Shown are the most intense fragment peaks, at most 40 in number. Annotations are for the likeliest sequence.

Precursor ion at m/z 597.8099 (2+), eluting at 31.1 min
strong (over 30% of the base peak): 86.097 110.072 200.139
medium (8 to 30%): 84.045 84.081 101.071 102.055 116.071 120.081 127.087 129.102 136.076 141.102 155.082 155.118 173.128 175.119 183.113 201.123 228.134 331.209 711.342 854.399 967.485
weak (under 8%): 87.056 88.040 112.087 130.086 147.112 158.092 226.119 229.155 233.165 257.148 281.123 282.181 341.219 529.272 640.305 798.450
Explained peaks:
y_1: 175.119
y_5: 640.305
y_6: 711.342
y_7: 854.399
y_8: 967.485
b_2: 228.134
b_3: 341.219
y_1-NH3: 158.092
a_1: 87.056
a_2: 200.139
int(LE(+14.02)-CO): 229.155
int(LE(+14.02)): 257.148
imm(L/I): 86.097
imm(R-NH3): 112.087
imm(Y): 136.076
Assignment: NILE(+14.02)ASYNTR (prob. 0.90)
Formula: C51H83N15O18
Monoisotopic mass: 1193.6041 Da
Precursor mass error: +1.0 ppm
Share of listed intensity explained: 53%
Bonds covered: 5 of 9
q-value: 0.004
Residues the ladder does not order: N1-I2, S6-T9

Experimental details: Enzyme: trypsin. Acquired with HCD fragmentation.